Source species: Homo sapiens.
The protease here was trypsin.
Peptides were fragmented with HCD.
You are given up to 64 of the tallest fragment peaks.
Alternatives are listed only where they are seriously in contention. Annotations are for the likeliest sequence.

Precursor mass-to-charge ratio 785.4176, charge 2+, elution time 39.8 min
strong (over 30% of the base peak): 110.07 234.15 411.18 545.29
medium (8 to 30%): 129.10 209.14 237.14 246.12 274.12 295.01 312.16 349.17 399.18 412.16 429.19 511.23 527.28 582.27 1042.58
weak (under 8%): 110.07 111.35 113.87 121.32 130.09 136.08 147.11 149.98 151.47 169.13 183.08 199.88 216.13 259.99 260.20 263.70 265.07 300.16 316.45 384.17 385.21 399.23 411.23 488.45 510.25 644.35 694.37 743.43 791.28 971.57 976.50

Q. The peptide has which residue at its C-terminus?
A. Lysine (K)

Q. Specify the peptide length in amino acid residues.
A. Peptide length = 14 residues.

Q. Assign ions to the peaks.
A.
y1 147.11
y2 234.15
y3 349.17
y5 545.29
y7 743.43
y10 1042.58
b3 429.19
y1-H2O 129.10
y1-NH3 130.09
y2-H2O 216.13
y5-H2O 527.28
b2-H2O 274.12
b3-H2O 411.18
b3-NH3 412.16
b4-H2O 510.25
b4-NH3 511.23
b5-NH3 582.27
b6-H2O 694.37
int HV-CO 209.14
int HV 237.14
int AID 300.16
int PVD 312.16
int DVVP 411.23
immonium H 110.07
immonium Y 136.08

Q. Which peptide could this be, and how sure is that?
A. QYHVAIDVVPVDSK (prob. 0.99)